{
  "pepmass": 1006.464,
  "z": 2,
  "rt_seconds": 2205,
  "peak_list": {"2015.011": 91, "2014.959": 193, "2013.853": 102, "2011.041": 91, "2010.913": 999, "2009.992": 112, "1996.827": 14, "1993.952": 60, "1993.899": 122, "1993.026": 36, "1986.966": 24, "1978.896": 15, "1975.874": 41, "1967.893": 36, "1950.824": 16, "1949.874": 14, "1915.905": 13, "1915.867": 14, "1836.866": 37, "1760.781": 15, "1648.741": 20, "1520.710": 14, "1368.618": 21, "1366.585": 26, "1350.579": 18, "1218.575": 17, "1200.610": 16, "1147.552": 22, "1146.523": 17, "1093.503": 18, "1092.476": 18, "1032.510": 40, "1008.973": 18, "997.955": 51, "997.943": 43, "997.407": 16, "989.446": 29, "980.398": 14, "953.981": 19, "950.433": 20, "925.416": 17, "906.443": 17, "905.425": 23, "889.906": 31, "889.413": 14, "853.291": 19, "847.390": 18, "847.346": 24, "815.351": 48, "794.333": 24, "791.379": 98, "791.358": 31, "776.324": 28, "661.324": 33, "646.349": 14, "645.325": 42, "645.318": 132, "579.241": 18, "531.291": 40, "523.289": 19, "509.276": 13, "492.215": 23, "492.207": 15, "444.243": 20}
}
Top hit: AYGAESNTADLQEMNIER
ID confidence: fairly high
Molecular formula: C82H130N24O33S
Theoretical neutral mass: 2010.8953 Da
Share of listed intensity explained: 14%
Neutral mass: 2010.913 Da
Order taken from the database: A1-Y2, G3-E5, N7-T8, L11-Q12, N15-R18
Marked peaks: 492.207 -> b5+, 531.291 -> y4+, 579.241 -> b6+, 776.324 -> b8-H2O+, 791.379 -> y6+, 794.333 -> b8+, 847.346 -> b9-H2O+, 889.413 -> y16++, 980.398 -> b10+, 997.943 -> p-NH3++, 1032.510 -> y8+, 1147.552 -> y9+, 1218.575 -> y10+, 1350.579 -> b13+, 1520.710 -> y13+, 1760.781 -> y16-NH3+

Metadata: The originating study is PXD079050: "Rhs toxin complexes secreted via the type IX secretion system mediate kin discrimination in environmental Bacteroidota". The sample was sourced from Chryseobacterium nematophagum. Sample details: material: culture supernatant (secreted proteins); time: overnight culture; extract: TCA precipitation. Digested with trypsin. MS instrument: timsTOF HT.